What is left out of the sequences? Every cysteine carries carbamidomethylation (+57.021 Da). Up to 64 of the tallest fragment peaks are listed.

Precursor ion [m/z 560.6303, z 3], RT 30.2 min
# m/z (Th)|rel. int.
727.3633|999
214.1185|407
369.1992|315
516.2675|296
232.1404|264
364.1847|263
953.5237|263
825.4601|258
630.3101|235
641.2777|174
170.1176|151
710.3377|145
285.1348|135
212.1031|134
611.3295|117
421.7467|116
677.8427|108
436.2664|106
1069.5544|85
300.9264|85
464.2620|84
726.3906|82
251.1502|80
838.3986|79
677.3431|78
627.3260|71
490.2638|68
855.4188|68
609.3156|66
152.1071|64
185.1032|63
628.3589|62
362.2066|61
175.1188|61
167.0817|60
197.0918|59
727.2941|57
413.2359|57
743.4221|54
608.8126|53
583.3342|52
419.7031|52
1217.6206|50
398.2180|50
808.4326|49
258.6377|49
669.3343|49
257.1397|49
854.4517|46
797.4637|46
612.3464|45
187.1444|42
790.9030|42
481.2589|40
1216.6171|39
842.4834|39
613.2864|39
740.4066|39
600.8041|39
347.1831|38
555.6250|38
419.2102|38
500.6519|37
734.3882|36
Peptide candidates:
#1 VNLHFK[+86.0368]QPNFHGR | 90%
Mass error: -0.1 ppm
Cleavages seen: 12 of 12
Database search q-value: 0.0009
Identified fragments: 175.12 y1, 185.10 y3(2+), 197.09 b2-NH3, 212.10 internal-PN, 214.12 b2, 232.14 y2, 251.15 internal-LH, 257.14 internal-HF-CO, 258.64 y4(2+), 285.13 internal-HF, 362.21 internal-FK[+86.0368], 364.18 y6(2+), 369.20 y3, 398.22 internal-LHF, 413.24 b6(2+), 419.70 y7-NH3(2+), 436.27 a4, 464.26 b4, 490.26 internal-FK[+86.0368]Q, 516.27 y4, 583.33 a5, 608.81 y9(2+), 609.32 y9(2+)+i, 611.33 b5, 612.35 internal-LHFK[+86.0368], 613.29 y5-NH3, 627.33 internal-HFK[+86.0368]Q, 630.31 y5, 677.34 y10(2+), 677.84 y10(2+)+i, 710.34 y6-NH3, 727.36 y6, 790.90 y12(2+), 797.46 a6, 808.43 b6-NH3, 825.46 b6, 838.40 y7-NH3, 855.42 y7, 953.52 b7, 1069.55 y8, 1216.62 y9, 1217.62 y9+i

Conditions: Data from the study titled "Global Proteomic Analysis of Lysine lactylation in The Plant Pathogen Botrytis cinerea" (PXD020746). Conditions of this sample: organism: Botrytis cinerea; strain: B05.10; material: mycelium; genotype: wild type; medium: YEPD; extract: anti-lactyllysine enriched tryptic peptides. The proteins were cleaved with trypsin. The instrument in this experiment was Q Exactive HF; ions were fragmented by HCD.